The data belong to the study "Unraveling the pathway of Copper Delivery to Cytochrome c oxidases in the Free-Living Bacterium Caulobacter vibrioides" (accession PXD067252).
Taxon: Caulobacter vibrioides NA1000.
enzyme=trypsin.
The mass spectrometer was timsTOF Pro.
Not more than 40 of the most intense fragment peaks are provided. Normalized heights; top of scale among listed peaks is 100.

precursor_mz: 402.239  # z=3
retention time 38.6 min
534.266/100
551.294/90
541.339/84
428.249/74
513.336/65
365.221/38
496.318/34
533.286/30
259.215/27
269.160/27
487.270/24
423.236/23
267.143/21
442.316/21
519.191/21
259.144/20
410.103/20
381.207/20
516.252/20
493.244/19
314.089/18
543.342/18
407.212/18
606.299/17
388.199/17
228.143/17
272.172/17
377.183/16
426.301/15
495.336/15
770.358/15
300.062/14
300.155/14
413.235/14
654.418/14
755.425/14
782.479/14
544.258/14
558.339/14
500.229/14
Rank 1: KLADLLQFTR (90%)
PTMs: none
Elemental formula: C55H93N15O15
Intensity explained: 46%
Bonds covered: 4 of 9
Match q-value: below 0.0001
Species: Caulobacter vibrioides
Assignments:
534.266,y4-NH3
551.294,y4
541.339,b5
428.249,b4
533.286,y4-H2O
423.236,y3
267.143,y4-H2O 2+
259.144,y2-NH3
377.183,internal-QFT
300.155,internal-LAD
654.418,b6
782.479,b7